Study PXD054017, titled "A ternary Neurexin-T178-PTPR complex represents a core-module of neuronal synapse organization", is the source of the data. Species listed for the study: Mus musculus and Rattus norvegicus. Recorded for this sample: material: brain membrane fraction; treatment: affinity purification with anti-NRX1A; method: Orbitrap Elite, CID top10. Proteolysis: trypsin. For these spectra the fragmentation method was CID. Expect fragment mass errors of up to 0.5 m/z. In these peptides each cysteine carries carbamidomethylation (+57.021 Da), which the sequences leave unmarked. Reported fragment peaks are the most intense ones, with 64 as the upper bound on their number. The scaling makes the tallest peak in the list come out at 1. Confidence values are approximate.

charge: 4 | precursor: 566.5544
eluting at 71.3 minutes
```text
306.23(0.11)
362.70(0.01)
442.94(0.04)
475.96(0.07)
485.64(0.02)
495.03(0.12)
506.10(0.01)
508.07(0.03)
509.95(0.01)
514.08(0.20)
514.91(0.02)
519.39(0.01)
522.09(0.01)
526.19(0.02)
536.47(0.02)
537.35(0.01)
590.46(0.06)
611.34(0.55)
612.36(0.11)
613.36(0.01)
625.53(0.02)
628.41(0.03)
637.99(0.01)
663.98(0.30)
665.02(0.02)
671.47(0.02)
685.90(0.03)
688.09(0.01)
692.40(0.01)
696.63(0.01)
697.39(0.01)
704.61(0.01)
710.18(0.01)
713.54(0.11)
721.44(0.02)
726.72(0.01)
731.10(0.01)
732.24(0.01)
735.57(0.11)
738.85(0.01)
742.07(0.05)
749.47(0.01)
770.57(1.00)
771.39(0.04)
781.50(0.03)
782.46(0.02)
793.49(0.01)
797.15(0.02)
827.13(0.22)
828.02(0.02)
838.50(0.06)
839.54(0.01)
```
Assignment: RRDM(ox)TVFSGLFVGGLPPELR
Match probability: 0.90
Formula: C101H163N29O28S; Cleavages seen: 6 of 19; Order taken from the database: R1-F7, S8-F11, P16-R20
Identified fragments: 611.34 = y5, 306.23 = y5^2+, 781.50 = y7, 838.50 = y8, 671.47 = y13^2+, 663.98 = b11^2+, 713.54 = b12^2+, 742.07 = b13^2+, 495.03 = b13^3+, 770.57 = b14^2+, 827.13 = b15^2+, 514.08 = y4 or b14^3+, 612.36 = y5 iso1, 782.46 = y7 iso1, 839.54 = y8 iso1